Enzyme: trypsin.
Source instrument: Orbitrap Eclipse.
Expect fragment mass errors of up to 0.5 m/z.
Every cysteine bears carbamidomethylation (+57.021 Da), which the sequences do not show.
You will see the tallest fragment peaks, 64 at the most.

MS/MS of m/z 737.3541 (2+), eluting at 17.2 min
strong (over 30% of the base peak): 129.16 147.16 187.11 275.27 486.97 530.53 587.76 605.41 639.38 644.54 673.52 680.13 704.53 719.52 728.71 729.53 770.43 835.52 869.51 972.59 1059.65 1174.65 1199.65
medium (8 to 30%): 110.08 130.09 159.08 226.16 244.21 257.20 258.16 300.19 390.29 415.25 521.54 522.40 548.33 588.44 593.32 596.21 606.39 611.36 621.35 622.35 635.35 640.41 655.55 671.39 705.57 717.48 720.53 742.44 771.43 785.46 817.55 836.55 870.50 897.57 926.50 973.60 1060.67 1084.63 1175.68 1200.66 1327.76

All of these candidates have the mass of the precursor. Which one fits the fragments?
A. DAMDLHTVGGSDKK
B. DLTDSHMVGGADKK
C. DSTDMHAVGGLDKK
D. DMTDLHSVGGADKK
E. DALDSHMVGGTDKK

Best fit: E
Ion types: b and y; matched: 10 for A, 7 for B, 7 for C, 7 for D and 25 for E.

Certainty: very strong, 99%
Annotation:
imm. H	110.08
y_1-H2O+	129.16
y_1+	147.16
a_2+	159.08
b_2+	187.11
y_2-H2O+	257.20
y_2+	275.27
b_3+	300.19
y_3+	390.29
b_4+	415.25
y_9++	486.97
y_10-H2O++	521.54
y_10++	530.53
y_5+	548.33
y_11++	587.76
y_6-NH3+	588.44
y_6+	605.41
y_6+ isotope	606.39
a_6+	611.36
b_6-H2O+	621.35
b_6+	639.38
b_6+ isotope	640.41
y_12++	644.54
y_13++	680.13
y_7+	704.53
y_7+ isotope	705.57
prec-H2O++	728.71
a_7+	742.44
b_7+	770.43
b_7+ isotope	771.43
y_8-H2O+	817.55
y_8+	835.52
y_8+ isotope	836.55
b_8+	869.51
b_8+ isotope	870.50
b_9+	926.50
y_9+	972.59
y_9+ isotope	973.60
y_10+	1059.65
y_10+ isotope	1060.67
b_11+	1084.63
y_11+	1174.65
y_11+ isotope	1175.68
b_12+	1199.65
b_12+ isotope	1200.66
b_13+	1327.76